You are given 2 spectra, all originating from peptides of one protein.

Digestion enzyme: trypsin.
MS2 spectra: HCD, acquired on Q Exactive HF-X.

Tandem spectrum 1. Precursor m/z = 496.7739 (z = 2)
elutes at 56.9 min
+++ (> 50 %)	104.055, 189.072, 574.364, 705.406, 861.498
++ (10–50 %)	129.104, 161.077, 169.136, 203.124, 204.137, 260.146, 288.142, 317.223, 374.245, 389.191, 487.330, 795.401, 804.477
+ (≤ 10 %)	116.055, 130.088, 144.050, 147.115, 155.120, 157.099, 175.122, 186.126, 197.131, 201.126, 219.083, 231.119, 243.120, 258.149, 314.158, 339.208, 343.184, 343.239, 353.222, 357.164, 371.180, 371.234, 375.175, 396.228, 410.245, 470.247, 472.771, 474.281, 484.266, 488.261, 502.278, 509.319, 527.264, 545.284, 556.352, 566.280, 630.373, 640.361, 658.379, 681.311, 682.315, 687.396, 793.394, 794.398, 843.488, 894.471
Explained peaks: 147.115 = y1 | 204.137 = y2 | 317.223 = y3 | 374.245 = y4 | 487.330 = y5 | 574.364 = y6 | 705.406 = y7 | 804.477 = y8 | 861.498 = y9 | 189.072 = b2 | 288.142 = b3 | 129.104 = y1-18 | 130.088 = y1-17 | 186.126 = y2-18 | 556.352 = y6-18 | 687.396 = y7-18 | 843.488 = y9-18 | 161.077 = a2 | 260.146 = a3 | 488.261 = prec-17(2+) | 157.099 = internal-GV | 201.126 = internal-SL | 203.124 = internal-VM-28 | 219.083 = internal-MS | 231.119 = internal-VM | 258.149 = internal-SLG | 371.234 = internal-SLGI | 375.175 = internal-GVMS | 389.191 = internal-MSLG | 104.055 = immonium M
Assignment: MGVMSLGIGK (prob. 99%)

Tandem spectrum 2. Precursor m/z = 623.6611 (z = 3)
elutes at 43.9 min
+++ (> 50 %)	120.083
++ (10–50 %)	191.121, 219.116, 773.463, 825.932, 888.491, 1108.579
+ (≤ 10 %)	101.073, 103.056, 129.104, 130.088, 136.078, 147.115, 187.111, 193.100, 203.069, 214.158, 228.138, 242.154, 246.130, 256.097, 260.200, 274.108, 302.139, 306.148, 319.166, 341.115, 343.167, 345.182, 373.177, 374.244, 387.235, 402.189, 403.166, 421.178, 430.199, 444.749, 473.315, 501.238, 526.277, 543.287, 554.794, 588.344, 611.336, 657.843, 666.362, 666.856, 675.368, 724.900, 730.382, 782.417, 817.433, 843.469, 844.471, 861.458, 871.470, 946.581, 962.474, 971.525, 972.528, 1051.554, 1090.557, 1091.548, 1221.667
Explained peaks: 147.115 = y1 | 260.200 = y2 | 374.244 = y3 | 473.315 = y4 | 588.344 = y5 | 773.463 = y7 | 387.235 = y7(2+) | 888.491 = y8 | 444.749 = y8(2+) | 1051.554 = y9 | 526.277 = y9(2+) | 1108.579 = y10 | 554.794 = y10(2+) | 1221.667 = y11 | 611.336 = y11(2+) | 675.368 = y12(2+) | 724.900 = y13(2+) | 782.417 = y14(2+) | 825.932 = y15(2+) | 861.458 = y16(2+) | 219.116 = b2 | 306.148 = b3 | 421.178 = b4 | 129.104 = y1-18 | 130.088 = y1-17 | 871.470 = y8-17 | 1091.548 = y10-17 | 666.362 = y12-18(2+) | 666.856 = y12-17(2+) | 403.166 = b4-18 | 191.121 = a2 | 203.069 = internal-SD | 214.158 = internal-QL-28 | 228.138 = internal-VQ | 242.154 = internal-QL | 256.097 = internal-ASD-18 | 274.108 = internal-ASD | 302.139 = internal-SDV | 343.167 = internal-DVQ | 373.177 = internal-ASDV | 430.199 = internal-SDVQ | 101.073 = immonium Q | 120.083 = immonium F | 136.078 = immonium Y
Assignment: FASDVQLGYN(deam)GKDVNLK (prob. 99%)

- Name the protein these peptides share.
  Phosphocarrier protein HPr (ptsH, A0A1D2KKG1, Brochothrix thermosphacta).

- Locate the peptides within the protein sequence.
  FASDVQLGYNGKDVNLK (29-45), MGVMSLGIGK (48-57).

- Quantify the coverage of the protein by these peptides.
  The peptides include 27 of the 88 residues of the protein (31%).